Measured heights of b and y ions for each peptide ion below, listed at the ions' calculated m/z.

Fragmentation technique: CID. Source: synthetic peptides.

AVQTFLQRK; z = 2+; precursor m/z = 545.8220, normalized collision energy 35
171.113  9 <b2>
272.682  1 <y4^2+>
299.171  14 <b3>
303.214  19 <y2>
346.216  1 <y5^2+>
396.740  4 <y6^2+>
400.219  12 <b4>
431.272  31 <y3>
460.769  100 <y7^2+>
472.769  6 <b8^2+>
510.303  22 <y8^2+>
547.287  1 <b5>
660.372  5 <b6>
691.425  53 <y5>
788.430  2 <b7>
792.473  93 <y6>
920.531  42 <y7>
944.531  18 <b8>
1019.600  1 <y8>

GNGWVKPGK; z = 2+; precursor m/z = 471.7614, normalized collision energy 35
147.113  4 <y1>
172.072  7 <b2>
204.134  5 <y2>
215.145  1 <y4^2+>
229.093  7 <b3>
301.187  79 <y3>
357.719  17 <y6^2+>
370.198  28 <b7^2+>
386.229  82 <y7^2+>
415.172  21 <b4>
429.282  49 <y4>
443.251  12 <y8^2+>
514.241  22 <b5>
528.350  100 <y5>
642.336  8 <b6>
714.430  29 <y6>
739.389  1 <b7>
771.451  31 <y7>
796.410  6 <b8>

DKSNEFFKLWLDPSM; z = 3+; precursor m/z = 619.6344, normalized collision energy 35
237.090  4 <y2>
244.129  1 <b2>
287.627  1 <b5^2+>
331.161  1 <b3>
334.143  26 <y3>
361.161  1 <b6^2+>
434.695  1 <b7^2+>
445.204  1 <b4>
449.170  33 <y4>
495.260  1 <y8^2+>
498.743  4 <b8^2+>
555.285  14 <b9^2+>
562.254  7 <y5>
568.794  1 <y9^2+>
574.247  4 <b5>
642.328  1 <y10^2+>
648.325  16 <b10^2+>
704.867  71 <b11^2+>
721.315  2 <b6>
748.333  4 <y6>
762.380  100 <b12^2+>
807.387  1 <y13^2+>
810.906  6 <b13^2+>
854.422  62 <b14^2+>
861.417  4 <y7>
868.384  8 <b7>
871.435  2 <y14^2+>
989.512  1 <y8>
996.479  2 <b8>
1109.563  1 <b9>
1136.581  1 <y9>
1283.649  1 <y10>
1295.642  1 <b10>
1408.726  1 <b11>

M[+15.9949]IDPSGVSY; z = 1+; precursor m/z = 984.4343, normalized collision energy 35
368.182  1 <y3>
376.154  2 <b3>
425.203  1 <y4>
473.206  1 <b4>
512.235  1 <y5>
560.238  3 <b5>
609.288  32 <y6>
617.260  4 <b6>
716.328  100 <b7>
724.315  16 <y7>
803.360  30 <b8>
837.399  1 <y8>

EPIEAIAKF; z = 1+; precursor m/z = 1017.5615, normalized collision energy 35
294.181  3 <y2>
340.187  16 <b3>
365.218  10 <y3>
469.229  3 <b4>
478.302  13 <y4>
540.266  37 <b5>
549.340  24 <y5>
653.350  100 <b6>
678.382  24 <y6>
724.388  92 <b7>
791.466  10 <y7>
852.483  65 <b8>
888.519  54 <y8>

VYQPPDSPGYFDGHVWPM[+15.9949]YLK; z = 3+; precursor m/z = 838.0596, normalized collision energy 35
263.139  2 <b2>
334.178  1 <y5^2+>
391.198  6 <b3>
423.260  1 <y3>
488.250  1 <b4>
545.281  1 <y8^2+>
570.296  1 <y4>
573.792  1 <y9^2+>
585.303  1 <b5>
631.305  1 <y10^2+>
667.348  1 <y5>
700.330  1 <b6>
704.840  2 <y11^2+>
780.841  1 <b14^2+>
786.371  1 <y12^2+>
787.362  1 <b7>
814.882  1 <y13^2+>
830.376  1 <b15^2+>
853.428  1 <y6>
863.408  8 <y14^2+>
884.415  1 <b8>
906.924  2 <y15^2+>
923.415  1 <b16^2+>
941.436  1 <b9>
952.496  1 <y7>
964.438  1 <y16^2+>
971.942  1 <b17^2+>
1012.964  6 <y17^2+>
1045.459  1 <b18^2+>
1061.491  100 <y18^2+>
1089.555  1 <y8>
1104.500  1 <b10>
1125.520  2 <y19^2+>
1146.576  1 <y9>
1183.533  1 <b20^2+>
1207.052  1 <y20^2+>
1251.568  1 <b11>
1261.603  1 <y10>
1366.595  1 <b12>
1725.809  1 <y14>

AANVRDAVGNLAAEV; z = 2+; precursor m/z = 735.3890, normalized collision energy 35
247.129  3 <y2>
257.124  1 <b3>
318.166  5 <y3>
356.193  2 <b4>
389.203  5 <y4>
399.217  1 <b8^2+>
484.749  1 <b10^2+>
502.287  5 <y5>
512.294  5 <b5>
541.291  7 <b11^2+>
576.810  15 <b12^2+>
607.330  1 <y12^2+>
612.328  18 <b13^2+>
616.330  2 <y6>
627.321  14 <b6>
664.352  2 <y13^2+>
673.352  18 <y7>
676.849  100 <b14^2+>
698.358  10 <b7>
699.870  1 <y14^2+>
772.420  7 <y8>
797.426  48 <b8>
843.457  2 <y9>
854.448  5 <b9>
958.484  2 <y10>
968.491  13 <b10>
1081.575  24 <b11>
1114.585  3 <y11>
1152.612  25 <b12>
1213.654  1 <y12>
1223.649  21 <b13>
1327.696  1 <y13>
1352.692  1 <b14>

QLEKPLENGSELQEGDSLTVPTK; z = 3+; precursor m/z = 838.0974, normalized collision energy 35
242.150  1 <b2>
248.160  1 <y2>
273.168  1 <y5^2+>
329.710  1 <y6^2+>
345.213  58 <y3>
355.216  1 <b6^2+>
371.193  3 <b3>
373.226  1 <y7^2+>
444.282  10 <y4>
459.251  1 <y9^2+>
476.759  1 <b8^2+>
499.287  3 <b4>
505.269  1 <b9^2+>
545.329  6 <y5>
587.801  2 <y11^2+>
596.340  1 <b5>
613.307  4 <b11^2+>
644.343  3 <y12^2+>
658.413  4 <y6>
669.849  3 <b12^2+>
708.864  1 <y13^2+>
709.424  2 <b6>
733.878  9 <b13^2+>
745.445  4 <y7>
752.380  1 <y14^2+>
780.891  2 <y15^2+>
798.399  16 <b14^2+>
826.910  8 <b15^2+>
837.913  1 <y16^2+>
838.467  1 <b7>
860.472  4 <y8>
884.423  4 <b16^2+>
902.434  1 <y17^2+>
917.494  21 <y9>
927.939  4 <b17^2+>
952.510  1 <b8>
984.481  5 <b18^2+>
1007.502  2 <y19^2+>
1009.531  2 <b9>
1035.005  16 <b19^2+>
1046.536  15 <y10>
1071.550  5 <y20^2+>
1084.540  100 <b20^2+>
1096.563  1 <b10>
1133.066  1 <b21^2+>
1136.071  3 <y21^2+>
1174.595  8 <y11>
1183.590  2 <b22^2+>
1192.613  1 <y22^2+>
1225.606  3 <b11>
1287.679  2 <y12>
1338.690  3 <b12>
1416.722  1 <y13>
1466.749  1 <b13>
1503.754  1 <y14>
1560.775  1 <y15>
1595.791  1 <b14>
1652.813  1 <b15>
1674.818  1 <y16>
1767.840  1 <b16>
1854.872  1 <b17>

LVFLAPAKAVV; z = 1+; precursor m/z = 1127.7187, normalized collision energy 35
360.228  1 <b3>
416.287  2 <y4>
473.312  3 <b4>
544.349  7 <b5>
584.377  37 <y6>
641.402  3 <b6>
655.414  9 <y7>
712.439  3 <b7>
768.498  4 <y8>
840.534  6 <b8>
911.571  59 <b9>
915.566  10 <y9>
1010.640  100 <b10>
1014.635  1 <y10>